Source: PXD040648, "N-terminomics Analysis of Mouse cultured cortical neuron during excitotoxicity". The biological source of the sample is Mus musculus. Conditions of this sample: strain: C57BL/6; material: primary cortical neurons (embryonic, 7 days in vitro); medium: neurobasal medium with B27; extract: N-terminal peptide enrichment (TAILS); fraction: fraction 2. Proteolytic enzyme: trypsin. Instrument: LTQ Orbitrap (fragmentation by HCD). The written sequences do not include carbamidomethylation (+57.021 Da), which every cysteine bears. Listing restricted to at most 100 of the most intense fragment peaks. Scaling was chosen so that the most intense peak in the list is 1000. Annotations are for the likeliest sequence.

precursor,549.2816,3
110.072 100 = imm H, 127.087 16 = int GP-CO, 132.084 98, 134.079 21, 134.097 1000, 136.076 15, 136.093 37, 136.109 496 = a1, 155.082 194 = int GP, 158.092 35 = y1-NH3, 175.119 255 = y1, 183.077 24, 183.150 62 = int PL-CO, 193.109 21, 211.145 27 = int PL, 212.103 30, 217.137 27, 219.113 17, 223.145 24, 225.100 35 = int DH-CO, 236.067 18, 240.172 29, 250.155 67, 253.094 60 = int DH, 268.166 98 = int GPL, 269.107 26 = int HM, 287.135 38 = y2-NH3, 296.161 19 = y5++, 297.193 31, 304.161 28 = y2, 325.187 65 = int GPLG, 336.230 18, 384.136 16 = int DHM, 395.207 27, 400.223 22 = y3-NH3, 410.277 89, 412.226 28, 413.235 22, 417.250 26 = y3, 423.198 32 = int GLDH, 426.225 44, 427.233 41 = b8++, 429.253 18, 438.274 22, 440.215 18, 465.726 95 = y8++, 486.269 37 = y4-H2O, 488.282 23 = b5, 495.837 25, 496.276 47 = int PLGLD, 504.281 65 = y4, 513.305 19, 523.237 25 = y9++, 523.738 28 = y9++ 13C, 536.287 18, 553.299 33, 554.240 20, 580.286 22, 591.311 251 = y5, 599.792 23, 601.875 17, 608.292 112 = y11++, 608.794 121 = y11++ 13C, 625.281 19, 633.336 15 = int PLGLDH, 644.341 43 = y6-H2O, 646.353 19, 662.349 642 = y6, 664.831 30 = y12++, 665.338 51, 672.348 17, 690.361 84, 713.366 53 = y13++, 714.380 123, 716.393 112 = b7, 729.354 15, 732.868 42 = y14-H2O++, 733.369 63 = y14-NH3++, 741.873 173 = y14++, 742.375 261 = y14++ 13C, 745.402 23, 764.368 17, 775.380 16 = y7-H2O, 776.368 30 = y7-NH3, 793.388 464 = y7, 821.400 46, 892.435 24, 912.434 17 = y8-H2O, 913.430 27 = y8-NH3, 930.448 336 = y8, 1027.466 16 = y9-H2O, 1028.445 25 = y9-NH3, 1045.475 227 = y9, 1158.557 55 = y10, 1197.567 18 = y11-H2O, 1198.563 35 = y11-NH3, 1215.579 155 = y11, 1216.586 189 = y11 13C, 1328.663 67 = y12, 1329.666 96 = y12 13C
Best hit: [+32.0564]-MGPLGLDHMASSIER - 90%
Modified residues: a deuterated dimethyl label on the N-terminus
Molecular formula: C69H112[2H]4N20O22S2
Theoretical neutral mass: 1644.8266 Da
Mass error: -2.2 ppm
Intensity explained: 71%
Cleavages seen: 14 of 14
Taxon: Mus musculus
Precursor neutral mass: 1644.823 Da
Order not shown by the fragments: none